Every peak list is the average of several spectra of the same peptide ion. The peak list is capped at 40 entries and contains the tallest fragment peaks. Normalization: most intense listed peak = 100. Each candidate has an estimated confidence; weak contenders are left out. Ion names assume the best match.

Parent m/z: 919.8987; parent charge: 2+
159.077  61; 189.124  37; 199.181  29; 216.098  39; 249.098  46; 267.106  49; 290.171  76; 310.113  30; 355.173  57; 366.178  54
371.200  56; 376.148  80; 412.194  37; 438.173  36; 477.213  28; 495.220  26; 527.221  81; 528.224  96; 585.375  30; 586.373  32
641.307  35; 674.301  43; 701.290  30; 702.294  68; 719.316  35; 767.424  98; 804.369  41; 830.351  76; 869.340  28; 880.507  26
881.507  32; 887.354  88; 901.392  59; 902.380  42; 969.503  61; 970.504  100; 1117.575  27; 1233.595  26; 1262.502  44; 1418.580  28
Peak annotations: 189.124 = y2+, 290.171 = y3+, 267.106 = b2+, 366.178 = b3+, 495.220 = b4+, 887.354 = b7+, 1262.502 = b10+, 1418.580 = b12+, 249.098 = b2-H2O+, 477.213 = b4-H2O+, 869.340 = b7-H2O+, 701.290 = b12-NH3++, 376.148 = internal PYD
Likeliest peptide: EHVEYDNPYDVGMTGL
Probability: 99%
Modifications: none
Chemical formula: C80H115N19O29S
Calculated monoisotopic mass: 1837.7829 Da
Protein: Pyruvate dehydrogenase [ubiquinone] (poxB, P07003)
Position in protein: 238-253
Taxon: Escherichia coli
Order not fixed by the main ion series: E1-H2, Y5-N7, P8-D10, V11-G12, G15-L16

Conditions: The sample comes from Escherichia coli. The peptide ions were fragmented by HCD.